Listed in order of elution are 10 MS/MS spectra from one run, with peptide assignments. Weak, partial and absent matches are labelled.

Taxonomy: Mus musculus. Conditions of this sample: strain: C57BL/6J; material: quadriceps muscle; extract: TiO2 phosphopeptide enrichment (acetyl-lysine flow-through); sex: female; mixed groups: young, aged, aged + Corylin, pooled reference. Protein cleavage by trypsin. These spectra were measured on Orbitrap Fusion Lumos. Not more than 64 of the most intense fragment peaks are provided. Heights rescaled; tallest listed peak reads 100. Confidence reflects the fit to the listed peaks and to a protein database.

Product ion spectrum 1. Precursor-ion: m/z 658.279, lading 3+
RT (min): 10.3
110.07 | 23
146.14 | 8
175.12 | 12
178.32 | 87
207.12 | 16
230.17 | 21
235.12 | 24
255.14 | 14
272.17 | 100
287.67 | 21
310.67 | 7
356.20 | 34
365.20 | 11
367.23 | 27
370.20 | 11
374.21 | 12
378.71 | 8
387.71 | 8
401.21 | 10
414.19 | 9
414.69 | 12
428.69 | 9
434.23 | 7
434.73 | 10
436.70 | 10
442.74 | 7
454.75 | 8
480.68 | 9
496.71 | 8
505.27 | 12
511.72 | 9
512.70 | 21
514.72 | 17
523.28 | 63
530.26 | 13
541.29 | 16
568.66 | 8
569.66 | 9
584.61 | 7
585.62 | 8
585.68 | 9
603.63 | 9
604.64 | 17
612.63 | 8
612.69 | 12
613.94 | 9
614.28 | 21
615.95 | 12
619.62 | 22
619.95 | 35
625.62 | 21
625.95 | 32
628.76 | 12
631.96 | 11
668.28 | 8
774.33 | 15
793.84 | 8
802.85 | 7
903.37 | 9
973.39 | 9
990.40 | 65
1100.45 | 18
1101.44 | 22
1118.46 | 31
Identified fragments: [(175.12, "y1 +R"), (272.17, "y2 +P"), (401.21, "y3 +E"), (530.26, "y4 +E"), (774.33, "y6 +DE"), (903.37, "y7 +E"), (990.40, "y8 +S"), (1118.46, "y9 +Q"), (367.23, "b1 +(tmt)-H"), (255.14, "y2-17"), (1100.45, "y9-18"), (1101.44, "y9-17"), (668.28, "y11-17(2+)"), (523.28, "b3-98"), (310.67, "b4-98(2+)"), (625.62, "precursor-98(3+)"), (207.12, "internal PH-28"), (235.12, "internal PH"), (110.07, "imm H"), (230.17, "cleaved tag"), (625.95, "precursor-98(3+)+i")]
Sequence: (tmt)-HSS(ph)PHQSEDEEEPR (75%) or (tmt)-HS(ph)SPHQSEDEEEPR (25%)
The doubt is over which residue is modified.

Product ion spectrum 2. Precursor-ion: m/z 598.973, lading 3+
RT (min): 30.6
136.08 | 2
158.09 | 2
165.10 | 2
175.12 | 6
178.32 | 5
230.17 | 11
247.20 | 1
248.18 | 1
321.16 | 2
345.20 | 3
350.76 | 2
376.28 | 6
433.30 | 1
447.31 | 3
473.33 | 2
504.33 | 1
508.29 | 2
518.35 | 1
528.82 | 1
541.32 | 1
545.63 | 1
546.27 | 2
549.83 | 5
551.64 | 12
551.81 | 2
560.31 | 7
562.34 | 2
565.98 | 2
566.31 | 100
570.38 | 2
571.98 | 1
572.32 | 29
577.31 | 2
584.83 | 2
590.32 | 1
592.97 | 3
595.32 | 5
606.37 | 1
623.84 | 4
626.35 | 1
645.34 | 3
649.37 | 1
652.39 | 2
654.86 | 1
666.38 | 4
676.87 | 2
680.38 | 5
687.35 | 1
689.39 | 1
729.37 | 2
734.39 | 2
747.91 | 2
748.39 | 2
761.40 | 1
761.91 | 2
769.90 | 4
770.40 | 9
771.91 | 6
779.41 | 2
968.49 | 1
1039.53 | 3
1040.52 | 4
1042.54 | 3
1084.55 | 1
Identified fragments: [(175.12, "y1 +R"), (508.29, "y4 +GLY"), (595.32, "y5 +S"), (584.83, "y8(2+) +K(tmt)TD"), (345.20, "b1 +(tmt)-D"), (729.37, "b9(2+)"), (158.09, "y1-17"), (321.16, "y2-17"), (577.31, "y5-18"), (626.35, "y9-98(2+)"), (676.87, "y10-98(2+)"), (551.81, "b6-98(2+)"), (623.84, "b8-98(2+)"), (680.38, "b9-98(2+)"), (761.91, "b10-98(2+)"), (566.31, "precursor-98(3+)"), (592.97, "precursor-18(3+)"), (136.08, "imm Y"), (230.17, "cleaved tag")]
Sequence: (tmt)-DTT(ph)K(tmt)TDSGLYR (70%) or (tmt)-DTTK(tmt)T(ph)DSGLYR (15%) or (tmt)-DT(ph)TK(tmt)TDSGLYR (10%)
The doubt is over which residue is modified.

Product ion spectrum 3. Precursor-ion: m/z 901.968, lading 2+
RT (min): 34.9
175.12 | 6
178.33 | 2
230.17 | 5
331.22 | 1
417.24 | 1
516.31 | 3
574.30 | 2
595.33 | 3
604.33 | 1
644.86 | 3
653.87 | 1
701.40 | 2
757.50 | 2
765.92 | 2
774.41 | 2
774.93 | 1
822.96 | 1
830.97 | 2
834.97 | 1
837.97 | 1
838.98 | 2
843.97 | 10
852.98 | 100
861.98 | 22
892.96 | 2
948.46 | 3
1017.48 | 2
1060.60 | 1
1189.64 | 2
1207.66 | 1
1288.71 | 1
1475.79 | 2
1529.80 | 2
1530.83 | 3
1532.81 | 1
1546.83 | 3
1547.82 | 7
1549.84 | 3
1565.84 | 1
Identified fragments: [(175.12, "y1 +R"), (417.24, "y3 +LE"), (516.31, "y4 +V"), (948.46, "y8"), (331.22, "b1 +(tmt)-T"), (1017.48, "y9-98"), (757.50, "b3-98"), (1060.60, "b6-98"), (1189.64, "b7-98"), (595.33, "b7-98(2+)"), (1288.71, "b8-98"), (644.86, "b8-98(2+)"), (701.40, "b9-98(2+)"), (1530.83, "b10-98"), (765.92, "b10-98(2+)"), (852.98, "precursor-98(2+)"), (892.96, "precursor-18(2+)"), (230.17, "cleaved tag")]
Sequence: (tmt)-TK(tmt)S(ph)SSEEVLER (95%)
Modifications: a TMT 6/10/11-plex tag on the N-terminus, a TMT 6/10/11-plex tag on K2 and phosphorylation on S3
Theoretical neutral mass: 1801.9229 Da

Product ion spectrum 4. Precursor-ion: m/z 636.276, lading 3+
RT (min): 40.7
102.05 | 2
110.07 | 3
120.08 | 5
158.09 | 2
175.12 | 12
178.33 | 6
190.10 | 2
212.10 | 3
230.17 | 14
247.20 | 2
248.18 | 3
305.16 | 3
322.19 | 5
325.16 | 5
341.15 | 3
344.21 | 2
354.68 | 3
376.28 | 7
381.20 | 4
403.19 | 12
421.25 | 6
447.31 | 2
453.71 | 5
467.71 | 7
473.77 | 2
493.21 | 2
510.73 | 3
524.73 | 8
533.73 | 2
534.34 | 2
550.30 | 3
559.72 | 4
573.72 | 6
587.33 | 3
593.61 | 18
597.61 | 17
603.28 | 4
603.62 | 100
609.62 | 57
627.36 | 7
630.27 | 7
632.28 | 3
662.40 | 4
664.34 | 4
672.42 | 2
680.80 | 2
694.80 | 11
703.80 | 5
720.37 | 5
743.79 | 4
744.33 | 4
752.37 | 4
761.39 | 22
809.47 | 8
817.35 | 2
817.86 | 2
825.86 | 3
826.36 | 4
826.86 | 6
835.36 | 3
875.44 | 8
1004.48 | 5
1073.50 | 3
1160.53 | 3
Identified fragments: [(175.12, "y1 +R"), (322.19, "y2 +F"), (421.25, "y3 +V"), (550.30, "y4 +E"), (664.34, "y5 +N"), (761.39, "y6 +P"), (381.20, "y6(2+)"), (875.44, "y7 +N"), (1004.48, "y8 +E"), (344.21, "b1 +(tmt)-N"), (493.21, "b2 +C(mmts)"), (325.16, "b3(2+) +R"), (573.72, "b7(2+)"), (743.79, "b10(2+) +PNE"), (158.09, "y1-17"), (305.16, "y2-17"), (1073.50, "y9-98"), (1160.53, "y10-98"), (632.28, "b3-17"), (403.19, "b5-98(2+)"), (467.71, "b6-98(2+)"), (524.73, "b7-98(2+)"), (694.80, "b10-98(2+)"), (744.33, "b11-98(2+)"), (817.86, "b12-98(2+)"), (603.62, "precursor-98(3+)"), (630.27, "precursor-18(3+)"), (212.10, "internal NP"), (341.15, "internal ENP"), (102.05, "imm E"), (120.08, "imm F"), (230.17, "cleaved tag")]
Sequence: (tmt)-NC(mmts)RSS(ph)ENPNEVFR (75%) or (tmt)-NC(mmts)RS(ph)SENPNEVFR (20%)
The doubt is over which residue is modified.

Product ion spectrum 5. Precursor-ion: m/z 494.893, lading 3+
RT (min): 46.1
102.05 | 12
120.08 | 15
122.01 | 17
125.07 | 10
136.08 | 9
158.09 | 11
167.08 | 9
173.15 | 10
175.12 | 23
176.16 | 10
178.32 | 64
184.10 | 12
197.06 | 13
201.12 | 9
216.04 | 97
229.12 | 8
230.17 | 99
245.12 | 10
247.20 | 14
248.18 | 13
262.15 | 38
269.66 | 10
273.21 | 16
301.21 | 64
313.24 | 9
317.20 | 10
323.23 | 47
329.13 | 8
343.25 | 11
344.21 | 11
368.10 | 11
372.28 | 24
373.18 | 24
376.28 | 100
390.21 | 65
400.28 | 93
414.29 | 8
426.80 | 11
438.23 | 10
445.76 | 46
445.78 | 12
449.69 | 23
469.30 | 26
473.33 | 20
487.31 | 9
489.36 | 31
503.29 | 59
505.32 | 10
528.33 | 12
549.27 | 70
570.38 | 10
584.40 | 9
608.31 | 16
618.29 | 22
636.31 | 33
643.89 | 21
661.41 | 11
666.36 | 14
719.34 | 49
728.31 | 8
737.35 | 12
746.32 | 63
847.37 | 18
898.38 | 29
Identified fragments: [(175.12, "y1 +R"), (262.15, "y2 +S"), (390.21, "y3 +Q"), (503.29, "y4 +L"), (746.32, "y5 +Y(ph)"), (847.37, "y6 +T"), (301.21, "b1 +(tmt)-A"), (400.28, "b2 +V"), (549.27, "b3 +C(mmts)"), (636.31, "b4 +S"), (737.35, "b5 +T"), (158.09, "y1-17"), (245.12, "y2-17"), (373.18, "y3-17"), (728.31, "y5-18"), (618.29, "b4-18"), (719.34, "b5-18"), (273.21, "a1"), (372.28, "a2"), (608.31, "a4"), (136.08, "imm Y"), (216.04, "imm Y(ph)"), (230.17, "cleaved tag")]
Sequence: (tmt)-AVC(mmts)STY(ph)LQSR (98%)
Modifications: a TMT 6/10/11-plex tag on the N-terminus, methylthio (MMTS) blocking on C3 and phosphorylation on Y6
Theoretical neutral mass: 1481.6611 Da

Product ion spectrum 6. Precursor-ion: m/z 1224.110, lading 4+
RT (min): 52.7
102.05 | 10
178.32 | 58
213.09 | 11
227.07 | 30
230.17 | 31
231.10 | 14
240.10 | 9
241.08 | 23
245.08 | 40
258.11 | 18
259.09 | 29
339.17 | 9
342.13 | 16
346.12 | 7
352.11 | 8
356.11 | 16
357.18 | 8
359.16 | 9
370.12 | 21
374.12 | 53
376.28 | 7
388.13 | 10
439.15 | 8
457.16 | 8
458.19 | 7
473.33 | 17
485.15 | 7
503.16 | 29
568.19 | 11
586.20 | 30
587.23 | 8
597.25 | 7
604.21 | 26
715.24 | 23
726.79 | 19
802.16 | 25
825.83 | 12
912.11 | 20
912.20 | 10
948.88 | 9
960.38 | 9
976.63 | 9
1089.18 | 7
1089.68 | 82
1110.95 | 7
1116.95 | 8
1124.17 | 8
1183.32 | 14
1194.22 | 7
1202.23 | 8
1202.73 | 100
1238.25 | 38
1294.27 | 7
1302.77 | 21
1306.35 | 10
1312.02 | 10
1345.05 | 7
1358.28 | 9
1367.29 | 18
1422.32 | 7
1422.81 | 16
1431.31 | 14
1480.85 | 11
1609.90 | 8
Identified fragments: [(376.28, "y1 +K(tmt)"), (473.33, "y2 +P"), (912.11, "y10(2+)"), (976.63, "y11(2+) +E"), (1089.68, "y13(2+) +PE"), (726.79, "y13(3+)"), (1202.73, "y15(2+) +PE"), (802.16, "y15(3+)"), (1238.25, "y16(2+) +A"), (825.83, "y16(3+)"), (1302.77, "y17(2+) +E"), (1367.29, "y18(2+) +E"), (1431.31, "y19(2+) +Q"), (1480.85, "y20(2+) +V"), (1609.90, "y22(2+) +EE"), (1312.02, "y28(3+)"), (1345.05, "y29(3+) +V"), (245.08, "b2 +(ac)-SD"), (374.12, "b3 +E"), (503.16, "b4 +E"), (604.21, "b5 +T"), (960.38, "b8 +EQV"), (1194.22, "y15-17(2+)"), (1294.27, "y17-17(2+)"), (1358.28, "y18-18(2+)"), (1422.32, "y19-18(2+)"), (1422.81, "y19-17(2+)"), (227.07, "b2-18"), (356.11, "b3-18"), (485.15, "b4-18"), (586.20, "b5-18"), (715.24, "b6-18"), (102.05, "a1"), (346.12, "a3"), (213.09, "internal ET-18"), (231.10, "internal ET"), (240.10, "internal EQ-18"), (241.08, "internal EE-18"), (258.11, "internal EQ"), (259.09, "internal EE"), (339.17, "internal EQV-18"), (357.18, "internal EQV"), (359.16, "internal TEQ"), (370.12, "internal EEE-18"), (388.13, "internal EEE"), (458.19, "internal EEAQ"), (230.17, "cleaved tag")]
Sequence: (ac)-SDEETEQVEEEAQEEEVQEEAPEPEEK(tmt)PRPK(tmt)LTAPK(tmt) (99%)
Modifications: acetylation on the N-terminus, a TMT 6/10/11-plex tag on K27, a TMT 6/10/11-plex tag on K31 and a TMT 6/10/11-plex tag on K36
Theoretical neutral mass: 4892.4183 Da

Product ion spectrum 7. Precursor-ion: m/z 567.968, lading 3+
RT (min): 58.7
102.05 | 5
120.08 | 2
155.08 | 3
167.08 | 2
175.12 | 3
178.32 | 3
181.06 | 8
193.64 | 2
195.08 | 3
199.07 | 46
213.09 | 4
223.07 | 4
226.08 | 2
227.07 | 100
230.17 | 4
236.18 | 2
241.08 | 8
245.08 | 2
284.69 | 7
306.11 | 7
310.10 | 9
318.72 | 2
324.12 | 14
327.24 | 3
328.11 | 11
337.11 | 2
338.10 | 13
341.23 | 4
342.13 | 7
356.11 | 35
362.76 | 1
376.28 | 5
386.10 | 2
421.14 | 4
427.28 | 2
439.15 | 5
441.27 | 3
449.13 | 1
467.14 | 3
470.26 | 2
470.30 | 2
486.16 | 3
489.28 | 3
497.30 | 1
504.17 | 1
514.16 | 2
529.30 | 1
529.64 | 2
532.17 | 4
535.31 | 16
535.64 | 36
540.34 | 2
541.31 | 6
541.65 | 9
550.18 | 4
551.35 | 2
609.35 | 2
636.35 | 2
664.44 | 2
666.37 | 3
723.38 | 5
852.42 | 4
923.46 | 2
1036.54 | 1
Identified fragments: [(175.12, "y1 +R"), (489.28, "y4 +TNV"), (636.35, "y5 +F"), (723.38, "y6 +S"), (852.42, "y7 +E"), (923.46, "y8 +A"), (1036.54, "y9 +L"), (193.64, "b1(2+) +(tmt)-R"), (284.69, "b3-98(2+)"), (341.23, "b4-98(2+)"), (441.27, "b6-98(2+)"), (535.31, "precursor-98(3+)"), (102.05, "imm E"), (120.08, "imm F"), (230.17, "cleaved tag")]
Sequence: (tmt)-RLS(ph)LAESFTNVR (90%)
Modifications: a TMT 6/10/11-plex tag on the N-terminus and phosphorylation on S3
Theoretical neutral mass: 1700.8814 Da

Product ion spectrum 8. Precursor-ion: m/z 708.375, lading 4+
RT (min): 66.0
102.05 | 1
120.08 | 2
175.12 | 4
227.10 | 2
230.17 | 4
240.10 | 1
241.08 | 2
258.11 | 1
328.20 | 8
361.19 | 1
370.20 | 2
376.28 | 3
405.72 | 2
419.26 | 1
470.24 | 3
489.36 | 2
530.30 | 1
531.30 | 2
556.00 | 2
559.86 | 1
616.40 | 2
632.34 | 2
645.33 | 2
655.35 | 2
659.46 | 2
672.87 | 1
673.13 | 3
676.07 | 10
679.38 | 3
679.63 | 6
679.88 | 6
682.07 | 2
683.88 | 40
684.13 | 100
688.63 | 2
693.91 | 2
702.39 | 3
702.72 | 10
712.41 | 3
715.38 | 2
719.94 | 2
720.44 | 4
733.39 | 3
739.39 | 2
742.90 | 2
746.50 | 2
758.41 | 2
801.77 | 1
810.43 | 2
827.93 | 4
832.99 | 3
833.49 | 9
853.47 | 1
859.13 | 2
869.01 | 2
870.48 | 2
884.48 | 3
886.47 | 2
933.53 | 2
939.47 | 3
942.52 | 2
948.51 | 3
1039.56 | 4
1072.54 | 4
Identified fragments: [(175.12, "y1 +R"), (328.20, "y6(2+)"), (531.30, "b3 +(tmt)-TAE"), (632.34, "b4 +T"), (733.39, "b5 +T"), (655.35, "b10(2+)"), (827.93, "b13(2+) +PTF"), (884.48, "b14(2+) +L"), (948.51, "b15(2+) +Q"), (419.26, "y8-98(2+)"), (712.41, "y13-98(2+)"), (715.38, "b5-18"), (1039.56, "b17-98(2+)"), (683.88, "precursor-98(4+)"), (102.05, "imm E"), (120.08, "imm F"), (230.17, "cleaved tag"), (684.13, "precursor-98(4+)+i")]
Sequence: (tmt)-TAETTVSFSRPTFLQLS(ph)PGGLRR (90%)
Modifications: a TMT 6/10/11-plex tag on the N-terminus and phosphorylation on S17
Theoretical neutral mass: 2829.4741 Da
Probable second peptide in the scan: (tmt)-HADSVAELGEQIDNLQR, 3+, precursor 708.70. Ions: y4 530.30, y5 645.33, b5 739.39, y6 758.41, b6 810.43, y7 886.47, b7 939.47, y9 1072.54

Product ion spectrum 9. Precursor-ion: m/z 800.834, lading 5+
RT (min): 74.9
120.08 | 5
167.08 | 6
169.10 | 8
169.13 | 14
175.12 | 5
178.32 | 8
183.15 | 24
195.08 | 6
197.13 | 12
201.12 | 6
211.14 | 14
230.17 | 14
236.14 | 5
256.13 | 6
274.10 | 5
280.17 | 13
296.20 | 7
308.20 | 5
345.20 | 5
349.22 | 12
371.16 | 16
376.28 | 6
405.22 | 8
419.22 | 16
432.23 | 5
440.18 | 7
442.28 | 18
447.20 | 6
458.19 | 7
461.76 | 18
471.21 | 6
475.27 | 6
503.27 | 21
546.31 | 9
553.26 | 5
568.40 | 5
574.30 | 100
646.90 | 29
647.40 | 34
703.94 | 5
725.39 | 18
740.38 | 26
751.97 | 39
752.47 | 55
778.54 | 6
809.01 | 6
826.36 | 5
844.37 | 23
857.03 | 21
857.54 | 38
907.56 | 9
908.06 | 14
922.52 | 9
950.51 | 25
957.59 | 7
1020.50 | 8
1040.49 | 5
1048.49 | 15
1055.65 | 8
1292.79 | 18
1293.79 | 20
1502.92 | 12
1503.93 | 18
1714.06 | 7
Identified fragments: [(175.12, "y1 +R"), (442.28, "y4 +PGL"), (725.39, "y7 +PGE"), (1292.79, "y10 +PLK(tmt)"), (646.90, "y10(2+)"), (1502.92, "y12 +PL"), (751.97, "y12(2+)"), (857.03, "y14(2+) +PL"), (907.56, "y15(2+) +T"), (345.20, "b1 +(tmt)-D"), (432.23, "b2 +S"), (503.27, "b3 +A"), (574.30, "b4 +A"), (1048.49, "b8"), (740.38, "b6-98"), (950.51, "b8-98"), (475.27, "a3"), (546.31, "a4"), (1020.50, "a8"), (169.10, "internal AP"), (169.13, "internal PV-28"), (183.15, "internal PI-28"), (197.13, "internal PV"), (201.12, "internal SL"), (211.14, "internal PI"), (256.13, "internal PAS"), (274.10, "internal ASD"), (296.20, "internal PVV"), (308.20, "internal PIP"), (371.16, "internal PASD"), (458.19, "internal PASDS"), (568.40, "internal PLK(tmt)"), (778.54, "internal PLPLK(tmt)"), (230.17, "cleaved tag"), (647.40, "y10(2+)+i"), (752.47, "y12(2+)+i"), (857.54, "y14(2+)+i"), (908.06, "y15(2+)+i"), (1293.79, "y10+i"), (1503.93, "y12+i")]
Sequence: (tmt)-DSAAPS(ph)PIPASDSLSADPVVTPLPLPLK(tmt)PGEPGLR (90%)
Modifications: a TMT 6/10/11-plex tag on the N-terminus, phosphorylation on S6 and a TMT 6/10/11-plex tag on K28
Theoretical neutral mass: 3999.1375 Da

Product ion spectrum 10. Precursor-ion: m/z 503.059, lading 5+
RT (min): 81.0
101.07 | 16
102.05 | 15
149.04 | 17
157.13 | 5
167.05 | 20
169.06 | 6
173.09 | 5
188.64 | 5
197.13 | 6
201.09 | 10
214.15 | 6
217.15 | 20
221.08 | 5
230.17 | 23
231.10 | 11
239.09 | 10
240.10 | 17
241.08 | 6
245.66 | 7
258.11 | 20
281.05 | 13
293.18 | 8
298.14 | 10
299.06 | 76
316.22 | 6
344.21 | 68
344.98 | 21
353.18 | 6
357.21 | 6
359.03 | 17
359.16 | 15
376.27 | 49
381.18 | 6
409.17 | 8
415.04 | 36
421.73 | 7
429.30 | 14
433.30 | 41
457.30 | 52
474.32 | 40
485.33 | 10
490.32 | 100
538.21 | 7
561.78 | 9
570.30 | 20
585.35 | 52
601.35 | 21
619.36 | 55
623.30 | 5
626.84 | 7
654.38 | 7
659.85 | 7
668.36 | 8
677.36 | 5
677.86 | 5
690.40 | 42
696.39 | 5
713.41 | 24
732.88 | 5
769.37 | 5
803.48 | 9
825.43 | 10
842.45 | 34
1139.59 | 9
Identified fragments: [(376.27, "y1 +K(tmt)"), (188.64, "y1(2+)"), (433.30, "y2 +G"), (217.15, "y2(2+)"), (490.32, "y3 +G"), (245.66, "y3(2+)"), (619.36, "y4 +E"), (690.40, "y5 +A"), (803.48, "y6 +I"), (344.21, "b1 +(tmt)-N"), (457.30, "b2 +L"), (585.35, "b3 +Q"), (713.41, "b4 +Q"), (842.45, "b5 +E"), (601.35, "y4-18"), (696.39, "b4-17"), (825.43, "b5-17"), (1139.59, "b8-98"), (316.22, "a1"), (429.30, "a2"), (173.09, "internal AE-28"), (201.09, "internal AE"), (231.10, "internal TE"), (240.10, "internal QE-18"), (258.11, "internal QE"), (359.16, "internal TEQ"), (101.07, "imm Q"), (102.05, "imm E"), (230.17, "cleaved tag")]
Sequence: (tmt)-NLQQEIS(ph)DLTEQIAEGGK(tmt) (99%)
Modifications: a TMT 6/10/11-plex tag on the N-terminus, phosphorylation on S7 and a TMT 6/10/11-plex tag on K18
Theoretical neutral mass: 2510.2671 Da